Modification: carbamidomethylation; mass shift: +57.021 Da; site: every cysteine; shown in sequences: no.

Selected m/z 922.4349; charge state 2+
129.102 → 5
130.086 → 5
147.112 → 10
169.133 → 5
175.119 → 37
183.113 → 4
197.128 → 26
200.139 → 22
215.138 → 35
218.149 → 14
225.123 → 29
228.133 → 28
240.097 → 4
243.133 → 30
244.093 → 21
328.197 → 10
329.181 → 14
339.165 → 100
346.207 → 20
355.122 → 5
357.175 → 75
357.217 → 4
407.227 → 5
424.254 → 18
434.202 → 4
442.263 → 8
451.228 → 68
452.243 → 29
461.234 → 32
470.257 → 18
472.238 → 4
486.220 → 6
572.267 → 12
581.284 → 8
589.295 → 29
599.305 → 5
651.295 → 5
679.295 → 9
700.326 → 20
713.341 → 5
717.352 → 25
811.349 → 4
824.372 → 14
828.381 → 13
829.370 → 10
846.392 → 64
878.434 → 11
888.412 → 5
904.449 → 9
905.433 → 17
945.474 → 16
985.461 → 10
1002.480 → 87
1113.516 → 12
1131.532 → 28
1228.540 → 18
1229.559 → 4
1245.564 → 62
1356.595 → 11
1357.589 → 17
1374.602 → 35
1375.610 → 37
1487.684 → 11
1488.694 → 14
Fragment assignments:
* 129.102 = y1-H2O
* 130.086 = y1-NH3
* 147.112 = y1
* 200.139 = y2-H2O
* 215.138 = a2
* 218.149 = y2
* 225.123 = b2-H2O
* 228.133 = int(LN)
* 243.133 = b2
* 244.093 = int(EN)
* 328.197 = y3-H2O
* 329.181 = a3
* 339.165 = b3-H2O
* 346.207 = y3
* 357.175 = b3
* 442.263 = a4
* 452.243 = b4-H2O
* 461.234 = y4
* 470.257 = b4
* 486.220 = int(LENE)
* 572.267 = y5-NH3
* 581.284 = b5-H2O
* 589.295 = y5
* 599.305 = b5
* 679.295 = y12-NH3(2+)
* 700.326 = y6-NH3
* 713.341 = b6
* 717.352 = y6
* 824.372 = b7-H2O
* 828.381 = y7-H2O
* 829.370 = y7-NH3
* 846.392 = y7
* 945.474 = y8
* 985.461 = y9-NH3
* 1002.480 = y9
* 1113.516 = y10-H2O
* 1131.532 = y10
* 1228.540 = y11-NH3
* 1245.564 = y11
* 1356.595 = y12-H2O
* 1357.589 = y12-NH3
* 1374.602 = y12
* 1375.610 = y12 isotope
* 1487.684 = y13
* 1488.694 = y13 isotope
Shortlist:
- ELNLENEGVEQQDQAK (99%)
Monoisotopic mass: 1842.8595 Da
Error: -2.3 ppm
Bonds covered: 14 of 15
Organism: Saccharomyces cerevisiae

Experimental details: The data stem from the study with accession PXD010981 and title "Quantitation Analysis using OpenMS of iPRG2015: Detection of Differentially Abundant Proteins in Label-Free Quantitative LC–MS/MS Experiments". In terms of species, the sample is from Saccharomyces cerevisiae. Conditions of this sample: strain: S288c (ATCC 204508); material: tryptic digest of whole cells with spiked-in protein digests; spike-in mixture: sample 1. Peptides were generated by digestion with trypsin. Fragment spectra were generated by HCD and measured on Q Exactive.